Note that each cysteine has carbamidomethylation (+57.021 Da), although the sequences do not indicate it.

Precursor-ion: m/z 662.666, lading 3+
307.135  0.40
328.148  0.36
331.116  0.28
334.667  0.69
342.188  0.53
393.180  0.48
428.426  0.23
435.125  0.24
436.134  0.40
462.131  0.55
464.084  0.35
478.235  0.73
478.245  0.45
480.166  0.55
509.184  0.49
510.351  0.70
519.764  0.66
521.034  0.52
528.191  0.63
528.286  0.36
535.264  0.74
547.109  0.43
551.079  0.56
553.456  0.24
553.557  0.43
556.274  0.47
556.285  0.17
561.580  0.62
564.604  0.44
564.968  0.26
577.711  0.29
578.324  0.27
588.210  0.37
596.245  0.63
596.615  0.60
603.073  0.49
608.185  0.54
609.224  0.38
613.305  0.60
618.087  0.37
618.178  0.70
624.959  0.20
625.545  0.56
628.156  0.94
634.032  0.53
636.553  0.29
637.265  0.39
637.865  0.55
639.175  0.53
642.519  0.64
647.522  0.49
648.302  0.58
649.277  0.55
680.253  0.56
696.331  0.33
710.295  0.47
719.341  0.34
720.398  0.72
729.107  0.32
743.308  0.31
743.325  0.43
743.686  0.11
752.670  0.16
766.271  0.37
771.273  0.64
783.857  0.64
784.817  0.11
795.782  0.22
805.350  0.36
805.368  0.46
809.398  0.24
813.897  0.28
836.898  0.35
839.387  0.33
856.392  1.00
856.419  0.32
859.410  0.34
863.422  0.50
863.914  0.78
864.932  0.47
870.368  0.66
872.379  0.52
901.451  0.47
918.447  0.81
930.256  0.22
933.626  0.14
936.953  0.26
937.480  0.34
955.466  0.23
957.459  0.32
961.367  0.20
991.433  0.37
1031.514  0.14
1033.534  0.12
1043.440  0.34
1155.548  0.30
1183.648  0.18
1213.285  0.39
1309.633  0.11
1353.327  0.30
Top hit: LFSAHYHVLIDDSQVNK
Probability: 0.90
Intensity explained: 11%; Bond coverage: 9 of 16
Peaks accounted for:
y7 805.368
y8 918.447
y9 1031.514
y16(2+) 936.953
b5 556.285
b6 719.341
b7 856.419
b8 955.466
b8(2+) 478.245
b14(2+) 813.897
b15(2+) 863.422
b8-H2O 937.480
a5 528.286

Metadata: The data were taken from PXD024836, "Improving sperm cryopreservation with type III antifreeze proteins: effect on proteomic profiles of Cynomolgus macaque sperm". The peptides result from digestion with trypsin. For these measurements the instrument was timsTOF Pro.